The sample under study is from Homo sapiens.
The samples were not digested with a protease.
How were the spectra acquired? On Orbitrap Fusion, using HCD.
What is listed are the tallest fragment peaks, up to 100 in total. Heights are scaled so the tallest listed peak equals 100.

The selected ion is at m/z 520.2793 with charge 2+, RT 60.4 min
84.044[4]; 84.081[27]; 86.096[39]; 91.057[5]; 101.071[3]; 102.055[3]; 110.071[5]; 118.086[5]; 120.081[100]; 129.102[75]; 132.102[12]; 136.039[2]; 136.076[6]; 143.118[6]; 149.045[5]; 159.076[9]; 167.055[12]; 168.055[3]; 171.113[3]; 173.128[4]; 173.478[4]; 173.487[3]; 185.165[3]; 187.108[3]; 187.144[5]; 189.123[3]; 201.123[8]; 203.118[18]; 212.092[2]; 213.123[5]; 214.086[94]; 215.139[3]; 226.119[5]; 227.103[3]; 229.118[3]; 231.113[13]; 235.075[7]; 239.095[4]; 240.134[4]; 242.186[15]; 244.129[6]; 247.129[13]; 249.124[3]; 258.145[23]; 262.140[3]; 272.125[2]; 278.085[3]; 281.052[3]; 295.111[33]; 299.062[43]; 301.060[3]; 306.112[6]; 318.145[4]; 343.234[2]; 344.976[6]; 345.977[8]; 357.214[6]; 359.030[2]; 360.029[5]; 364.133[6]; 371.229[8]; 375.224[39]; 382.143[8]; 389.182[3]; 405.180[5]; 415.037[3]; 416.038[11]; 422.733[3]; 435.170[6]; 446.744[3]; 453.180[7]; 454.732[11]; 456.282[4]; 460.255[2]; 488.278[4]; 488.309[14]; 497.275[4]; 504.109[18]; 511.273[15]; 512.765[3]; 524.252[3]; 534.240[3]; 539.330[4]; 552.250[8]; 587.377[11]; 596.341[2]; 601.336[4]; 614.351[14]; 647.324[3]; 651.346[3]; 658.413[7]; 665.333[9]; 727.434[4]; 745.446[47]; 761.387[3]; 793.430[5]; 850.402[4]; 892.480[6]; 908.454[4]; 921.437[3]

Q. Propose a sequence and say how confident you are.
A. FM(ox)SAVIKDL
Confidence: almost certain

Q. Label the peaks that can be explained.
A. 132.102 -> y1, 247.129 -> y2, 375.224 -> y3, 488.309 -> y4, 587.377 -> y5, 658.413 -> y6, 745.446 -> y7, 892.480 -> y8, 446.744 -> y8++, 295.111 -> b2, 382.143 -> b3, 453.180 -> b4, 552.250 -> b5, 665.333 -> b6, 793.430 -> b7, 908.454 -> b8, 454.732 -> b8++, 229.118 -> y2-H2O, 357.214 -> y3-H2O, 727.434 -> y7-H2O, 231.113 -> b2-CH4SO, 318.145 -> b3-CH4SO, 364.133 -> b3-H2O, 389.182 -> b4-CH4SO, 435.170 -> b4-H2O, 534.240 -> b5-H2O, 601.336 -> b6-CH4SO, 647.324 -> b6-H2O, 524.252 -> a5, 488.278 -> prec-CH4SO++, 511.273 -> prec-H2O++, 143.118 -> internal AV-CO, 159.076 -> internal SA, 171.113 -> internal AV, 235.075 -> internal M(ox)S, 240.134 -> internal SAV-H2O, 242.186 -> internal IK, 244.129 -> internal KD, 258.145 -> internal SAV, 306.112 -> internal M(ox)SA, 371.229 -> internal SAVI, 405.180 -> internal M(ox)SAV, 456.282 -> internal VIKD, 84.081 -> Imm-K-NH3, 86.096 -> Imm-L/I, 120.081 -> Imm-F

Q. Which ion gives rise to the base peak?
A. m/z 120.081 is identified as Imm-F, representing the immonium ion of phenylalanine.

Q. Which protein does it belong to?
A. Transformation/transcription domain-associated protein (TRRAP, Q9Y4A5), residues 1026 to 1034.